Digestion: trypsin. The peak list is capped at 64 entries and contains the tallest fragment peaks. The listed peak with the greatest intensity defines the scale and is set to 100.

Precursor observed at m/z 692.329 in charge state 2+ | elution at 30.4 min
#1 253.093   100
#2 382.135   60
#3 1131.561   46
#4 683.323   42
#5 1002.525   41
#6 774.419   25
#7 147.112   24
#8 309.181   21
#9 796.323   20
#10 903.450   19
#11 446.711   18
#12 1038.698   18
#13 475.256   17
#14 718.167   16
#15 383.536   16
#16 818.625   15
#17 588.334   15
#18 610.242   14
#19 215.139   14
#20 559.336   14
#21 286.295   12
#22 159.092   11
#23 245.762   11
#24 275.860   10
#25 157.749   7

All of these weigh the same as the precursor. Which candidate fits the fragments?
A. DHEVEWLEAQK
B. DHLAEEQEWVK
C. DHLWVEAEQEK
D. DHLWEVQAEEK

A, i.e. DHEVEWLEAQK.

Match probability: 99%
Peak identities:
mz,ion
147.11,y1
159.09,immonium W
253.09,b2
382.14,b3
475.26,y4
588.33,y5
610.24,b5
683.32,p-H2O^2
774.42,y6
796.32,b6
903.45,y7
1002.53,y8
1131.56,y9